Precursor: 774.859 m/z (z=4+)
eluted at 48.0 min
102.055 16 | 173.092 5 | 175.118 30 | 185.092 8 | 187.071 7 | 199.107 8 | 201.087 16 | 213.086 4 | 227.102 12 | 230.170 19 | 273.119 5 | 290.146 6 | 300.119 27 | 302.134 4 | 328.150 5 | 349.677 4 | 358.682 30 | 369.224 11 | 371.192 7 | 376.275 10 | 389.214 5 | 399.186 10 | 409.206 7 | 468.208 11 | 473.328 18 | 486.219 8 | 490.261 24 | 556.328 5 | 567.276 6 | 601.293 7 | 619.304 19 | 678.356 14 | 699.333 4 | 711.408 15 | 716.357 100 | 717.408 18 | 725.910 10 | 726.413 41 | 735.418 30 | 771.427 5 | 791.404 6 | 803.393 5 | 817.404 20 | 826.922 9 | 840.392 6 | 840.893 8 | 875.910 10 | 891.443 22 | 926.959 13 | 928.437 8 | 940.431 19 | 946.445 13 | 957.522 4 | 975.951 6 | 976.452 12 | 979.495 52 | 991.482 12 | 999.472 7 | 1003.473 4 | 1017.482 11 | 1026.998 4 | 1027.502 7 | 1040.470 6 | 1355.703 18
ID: [Acetyl]-AADVSVTHRPPLS[Phospho]PEAEAEAETPETVDR (prob. 98%)
Elemental formula: C127H203N36O52P
Bonds covered: 18 of 27
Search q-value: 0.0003
Protein: Ribonucleoprotein PTB-binding 1 (Raver1, Q9CW46)
Location: 2-29
Neutral mass: 3095.407 Da
Matched peaks:
imm(E): 102.055
internal-EA-CO: 173.092
y1: 175.118
b2: 185.092
internal-AD: 187.071
internal-TP: 199.107
internal-EA: 201.087
internal-PE: 227.102
y2-NH3: 273.119
y2: 290.146
b3: 300.119
internal-DVS: 302.134
internal-ETP: 328.150
y6-H2O²⁺: 349.677
y6²⁺: 358.682
a4: 371.192
y3: 389.214
b4: 399.186
y7²⁺: 409.206
b5-H2O: 468.208
b5: 486.219
y4: 490.261
b6-H2O: 567.276
y5-H2O: 601.293
y5: 619.304
b13-H3PO4²⁺: 678.356
y6-NH3: 699.333
y6: 716.357
b15-H3PO4²⁺: 791.404
y7: 817.404
b16-H3PO4²⁺: 826.922
b15²⁺: 840.392
b15²⁺ isotope: 840.893
b16²⁺: 875.910
b17-H3PO4²⁺: 891.443
b18-H3PO4²⁺: 926.959
y8-H2O: 928.437
b17²⁺: 940.431
y8: 946.445
b18²⁺: 975.951
b18²⁺ isotope: 976.452
b9: 979.495
b19-H3PO4²⁺: 991.482
y9-H2O: 999.472
y9: 1017.482
b20-H3PO4²⁺: 1026.998
b20-H3PO4²⁺ isotope: 1027.502
b19²⁺: 1040.470
b13-H3PO4: 1355.703

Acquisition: The sample originates from Mus musculus. Tissue proteins extracted, trypsin digested, TMT 10-plex labeled and pooled; acetyl-lysine immunoaffinity enrichment, then TiO2 phosphopeptide enrichment of flow-through; 2D nanoLC-MS/MS on Dionex UltiMate 3000 with Orbitrap Fusion Lumos, MS2 quantification. Conditions of this sample: strain: C57BL/6J; material: quadriceps muscle; extract: TiO2 phosphopeptide enrichment (acetyl-lysine flow-through); sex: female; mixed groups: young, aged, aged + Corylin, pooled reference. Cleavage enzyme: trypsin. The mass spectrometer was Orbitrap Fusion Lumos.